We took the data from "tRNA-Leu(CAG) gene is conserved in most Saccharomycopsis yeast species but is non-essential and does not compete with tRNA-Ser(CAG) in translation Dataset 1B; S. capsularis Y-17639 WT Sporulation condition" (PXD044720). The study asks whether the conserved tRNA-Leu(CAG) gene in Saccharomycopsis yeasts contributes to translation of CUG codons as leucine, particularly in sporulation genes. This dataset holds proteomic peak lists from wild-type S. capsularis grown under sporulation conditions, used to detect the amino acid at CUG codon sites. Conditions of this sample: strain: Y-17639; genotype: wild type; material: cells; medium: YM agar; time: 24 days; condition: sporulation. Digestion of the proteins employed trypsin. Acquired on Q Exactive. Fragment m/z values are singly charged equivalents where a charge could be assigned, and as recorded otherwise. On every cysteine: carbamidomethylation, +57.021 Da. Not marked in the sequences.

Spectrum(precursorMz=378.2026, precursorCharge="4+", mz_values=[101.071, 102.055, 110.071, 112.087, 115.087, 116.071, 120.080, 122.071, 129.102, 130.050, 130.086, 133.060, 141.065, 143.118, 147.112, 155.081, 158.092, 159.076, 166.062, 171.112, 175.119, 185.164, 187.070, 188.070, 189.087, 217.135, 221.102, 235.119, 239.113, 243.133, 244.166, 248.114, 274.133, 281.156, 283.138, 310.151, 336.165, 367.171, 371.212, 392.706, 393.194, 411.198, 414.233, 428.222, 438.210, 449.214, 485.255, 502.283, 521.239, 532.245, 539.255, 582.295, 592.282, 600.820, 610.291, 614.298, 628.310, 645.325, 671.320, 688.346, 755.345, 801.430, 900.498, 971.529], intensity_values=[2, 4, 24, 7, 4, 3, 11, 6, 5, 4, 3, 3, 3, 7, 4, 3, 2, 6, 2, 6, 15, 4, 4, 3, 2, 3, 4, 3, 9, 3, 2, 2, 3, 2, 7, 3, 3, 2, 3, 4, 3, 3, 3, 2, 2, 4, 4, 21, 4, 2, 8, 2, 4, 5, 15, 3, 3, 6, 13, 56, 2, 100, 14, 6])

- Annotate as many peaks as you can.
  101.071 [Imm-Q], 102.055 [Imm-E], 110.071 [Imm-H], 112.087 [Imm-R-17], 130.086 [y3^3+], 143.118 [int AV-28], 155.081 [b2-18], 158.092 [y1-17], 159.076 [int GE-28], 171.112 [int AV], 175.119 [y1], 187.070 [int GE], 221.102 [int TH-18], 239.113 [int TH], 243.133 [y4-17^2+], 310.151 [b3], 336.165 [y6-17^2+], 367.171 [int HTQ], 371.212 [y3-17], 392.706 [y7-17^2+], 411.198 [b4], 438.210 [int HTQA], 485.255 [y4-17], 502.283 [y4], 539.255 [b5], 582.295 [a6], 592.282 [b6-18], 600.820 [y11^2+], 610.291 [b6], 614.298 [y5-17], 671.320 [y6-17], 688.346 [y6], 801.430 [y7], 900.498 [y8], 971.529 [y9]

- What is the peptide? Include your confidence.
  ATHTQAVLGENGRR
Conf.: 99%

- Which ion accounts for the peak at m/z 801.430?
  m/z: 801.430 | Ion: y7 | Description: the last 7 residues (LGENGRR), charge 1+

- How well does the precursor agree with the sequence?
  We calculate m/z 378.2025, so the error is +0.3 ppm.